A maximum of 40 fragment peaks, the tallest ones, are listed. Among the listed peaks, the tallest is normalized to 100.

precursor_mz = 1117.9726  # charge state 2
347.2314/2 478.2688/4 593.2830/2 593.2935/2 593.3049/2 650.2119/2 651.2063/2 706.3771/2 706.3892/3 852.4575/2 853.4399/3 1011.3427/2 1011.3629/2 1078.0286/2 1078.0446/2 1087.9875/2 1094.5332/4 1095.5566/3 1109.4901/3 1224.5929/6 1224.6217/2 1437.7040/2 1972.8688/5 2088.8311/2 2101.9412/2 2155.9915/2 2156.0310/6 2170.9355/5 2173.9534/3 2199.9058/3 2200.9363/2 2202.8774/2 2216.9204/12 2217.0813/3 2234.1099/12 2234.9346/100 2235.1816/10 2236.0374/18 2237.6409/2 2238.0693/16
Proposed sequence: MMC(+57.02)NNM(+15.99)NVEQNFLDMISK
Confidence: 0.90
Elemental formula: C90H147N25O31S5
Error: +0.4 ppm
Matched intensity: 52%
Bond coverage: 11 of 17
Residues the ladder does not order: C3-N5, N7-V8, Q10-N11, I16-S17
Fragment matches:
* 347.2314 = y3
* 478.2688 = y4
* 593.2935 = y5
* 651.2063 = b5
* 706.3771 = y6
* 853.4399 = y7
* 1011.3427 = b8
* 1095.5566 = y9
* 1224.5929 = y10
* 1437.7040 = y12
* 1972.8688 = y16
* 2088.8311 = b17
* 2234.9346 = prec

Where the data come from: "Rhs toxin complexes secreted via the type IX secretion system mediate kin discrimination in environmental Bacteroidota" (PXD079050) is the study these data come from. In terms of species, the sample is from Chryseobacterium nematophagum. Experimental condition: material: culture supernatant (secreted proteins); time: overnight culture; extract: TCA precipitation. Cleaved with trypsin. These spectra were measured on timsTOF HT.